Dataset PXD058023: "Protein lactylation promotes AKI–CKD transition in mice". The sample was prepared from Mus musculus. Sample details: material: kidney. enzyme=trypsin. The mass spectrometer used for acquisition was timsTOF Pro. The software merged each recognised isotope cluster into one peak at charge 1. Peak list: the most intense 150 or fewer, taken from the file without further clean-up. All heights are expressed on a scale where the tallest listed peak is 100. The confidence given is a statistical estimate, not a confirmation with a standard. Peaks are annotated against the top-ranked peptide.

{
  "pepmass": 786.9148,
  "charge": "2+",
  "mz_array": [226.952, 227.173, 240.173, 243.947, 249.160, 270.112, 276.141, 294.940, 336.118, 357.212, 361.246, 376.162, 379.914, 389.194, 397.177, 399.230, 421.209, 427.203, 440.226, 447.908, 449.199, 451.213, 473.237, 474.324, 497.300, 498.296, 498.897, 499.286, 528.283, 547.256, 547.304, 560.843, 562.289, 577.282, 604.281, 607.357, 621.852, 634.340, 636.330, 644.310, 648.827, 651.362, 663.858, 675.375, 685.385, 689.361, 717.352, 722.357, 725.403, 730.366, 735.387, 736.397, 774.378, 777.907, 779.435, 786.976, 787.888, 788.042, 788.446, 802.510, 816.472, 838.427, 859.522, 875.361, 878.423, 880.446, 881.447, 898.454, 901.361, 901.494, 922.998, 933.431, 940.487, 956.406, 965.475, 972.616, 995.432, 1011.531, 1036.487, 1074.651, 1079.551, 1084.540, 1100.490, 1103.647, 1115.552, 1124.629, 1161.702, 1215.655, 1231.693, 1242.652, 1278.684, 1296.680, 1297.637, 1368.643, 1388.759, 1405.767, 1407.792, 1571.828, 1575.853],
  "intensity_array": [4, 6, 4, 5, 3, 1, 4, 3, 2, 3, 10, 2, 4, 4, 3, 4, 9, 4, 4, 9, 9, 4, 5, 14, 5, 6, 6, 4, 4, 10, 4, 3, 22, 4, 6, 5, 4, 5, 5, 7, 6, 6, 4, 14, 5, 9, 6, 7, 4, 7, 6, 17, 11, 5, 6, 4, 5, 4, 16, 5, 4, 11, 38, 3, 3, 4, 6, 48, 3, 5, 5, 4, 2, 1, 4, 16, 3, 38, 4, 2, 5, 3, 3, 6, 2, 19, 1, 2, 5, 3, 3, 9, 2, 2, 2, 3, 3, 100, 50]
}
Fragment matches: y4 (547.304); y5 +S (634.340); y6 +T (735.387); y7 +Y (898.454); y8 +I (1011.531); y9 +I (1124.629); y11 +GD (1296.680); y11 2+ (648.827); y12 2+ +Y (730.366); b4 (449.199); b5 +I (562.289); b6 +I (675.375); b7 +Y (838.427); y7-H2O (880.446); b10-H2O (1079.551); a2 (249.160); a4 (421.209); p-H2O 2+ (777.907); int YGD (336.118)
Leading candidate: IYGDIIYTSAK[hydroxyisobutyryl]DK
Confidence: 70%
Competing matches: IYGDIIYTSAKDK[hydroxyisobutyryl], 15%
Protein: Succinate-semialdehyde dehydrogenase, mitochondrial (Aldh5a1, Q8BWF0)
Species: Mus musculus